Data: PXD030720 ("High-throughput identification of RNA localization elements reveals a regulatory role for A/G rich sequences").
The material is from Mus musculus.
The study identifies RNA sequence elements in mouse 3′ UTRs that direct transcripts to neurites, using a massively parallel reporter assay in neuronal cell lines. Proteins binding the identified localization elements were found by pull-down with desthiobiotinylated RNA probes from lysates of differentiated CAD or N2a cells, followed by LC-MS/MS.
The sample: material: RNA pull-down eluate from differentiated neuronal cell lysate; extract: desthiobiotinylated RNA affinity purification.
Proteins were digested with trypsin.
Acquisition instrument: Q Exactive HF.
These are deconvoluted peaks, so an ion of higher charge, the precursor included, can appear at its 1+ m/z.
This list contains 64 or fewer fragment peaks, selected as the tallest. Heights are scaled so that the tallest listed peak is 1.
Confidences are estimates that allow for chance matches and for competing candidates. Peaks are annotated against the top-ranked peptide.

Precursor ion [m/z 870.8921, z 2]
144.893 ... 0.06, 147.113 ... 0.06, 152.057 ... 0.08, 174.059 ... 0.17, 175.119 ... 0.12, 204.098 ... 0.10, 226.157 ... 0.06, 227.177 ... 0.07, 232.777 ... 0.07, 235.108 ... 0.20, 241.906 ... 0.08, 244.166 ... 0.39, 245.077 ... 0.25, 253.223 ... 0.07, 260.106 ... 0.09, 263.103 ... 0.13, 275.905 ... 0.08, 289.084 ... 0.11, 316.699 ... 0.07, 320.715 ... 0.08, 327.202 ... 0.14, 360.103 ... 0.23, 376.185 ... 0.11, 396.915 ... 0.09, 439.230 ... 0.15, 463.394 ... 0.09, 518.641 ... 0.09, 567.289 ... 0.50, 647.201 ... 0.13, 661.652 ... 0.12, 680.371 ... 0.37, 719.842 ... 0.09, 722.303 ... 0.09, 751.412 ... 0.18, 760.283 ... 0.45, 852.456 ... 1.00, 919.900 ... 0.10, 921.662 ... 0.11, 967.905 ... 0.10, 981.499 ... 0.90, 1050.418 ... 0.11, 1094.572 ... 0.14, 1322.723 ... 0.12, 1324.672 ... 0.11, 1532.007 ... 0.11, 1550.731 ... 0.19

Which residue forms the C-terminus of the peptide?
Arginine, i.e. R.

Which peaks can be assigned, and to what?
b1+	174.059
y1+	175.119
internal DE	245.077
b2+	289.084
internal DED	360.103
y3+	439.230
y4+	567.289
b5+	647.201
y5+	680.371
y6+	751.412
b6+	760.283
y7+	852.456
y8+	981.499
y9+	1094.572

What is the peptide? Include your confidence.
1) (+42.01)-MDEDNLETALQTYR (very high)